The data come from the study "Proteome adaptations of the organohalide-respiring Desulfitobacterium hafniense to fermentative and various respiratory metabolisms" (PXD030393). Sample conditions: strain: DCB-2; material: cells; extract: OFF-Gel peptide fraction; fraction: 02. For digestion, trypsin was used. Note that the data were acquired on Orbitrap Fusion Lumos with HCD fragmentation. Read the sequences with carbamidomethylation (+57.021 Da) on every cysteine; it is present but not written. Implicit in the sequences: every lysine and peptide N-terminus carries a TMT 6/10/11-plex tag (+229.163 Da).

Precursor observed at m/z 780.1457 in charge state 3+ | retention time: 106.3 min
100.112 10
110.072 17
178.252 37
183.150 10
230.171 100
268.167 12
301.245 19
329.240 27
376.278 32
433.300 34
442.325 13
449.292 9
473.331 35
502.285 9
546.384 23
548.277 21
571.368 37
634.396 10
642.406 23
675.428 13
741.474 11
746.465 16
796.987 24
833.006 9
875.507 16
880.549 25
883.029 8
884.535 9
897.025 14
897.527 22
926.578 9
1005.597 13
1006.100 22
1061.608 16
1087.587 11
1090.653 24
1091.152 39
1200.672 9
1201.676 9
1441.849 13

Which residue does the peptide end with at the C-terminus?
Lysine, symbol K.

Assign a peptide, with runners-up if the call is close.
* VIEAVRPLGISVEAELGK: almost certain, 99%

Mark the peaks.
| m/z | ion |
|---|---|
| 230.171 | cleaved tag |
| 571.368 | b3 |
| 433.300 | y2 |
| 376.278 | y1 |
| 329.240 | b1 |
| 880.549 | b6-17 |
| 796.987 | b13^2 |
| 642.406 | b4 |
| 546.384 | y3 |
| 1006.100 | y17^2 M+1 |
| 897.527 | b15^2 M+1 |
| 301.245 | a1 |
| 875.507 | y6 |
| 1061.608 | y8 |
| 746.465 | y5 |
| 897.025 | b15^2 |
| 1441.849 | y12 |
| 1005.597 | y17^2 |
| 675.428 | y4 |
| 442.325 | b2 |
| 268.167 | int. PLG |
| 741.474 | b5 |
| 884.535 | y15^2 |
| 449.292 | b6^2 |

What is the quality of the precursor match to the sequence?
Calculation gives m/z 780.1419, hence an error of +4.9 ppm.

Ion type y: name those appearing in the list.
y1, y2, y3, y4, y5, y6, y8, y12, y15 and y17.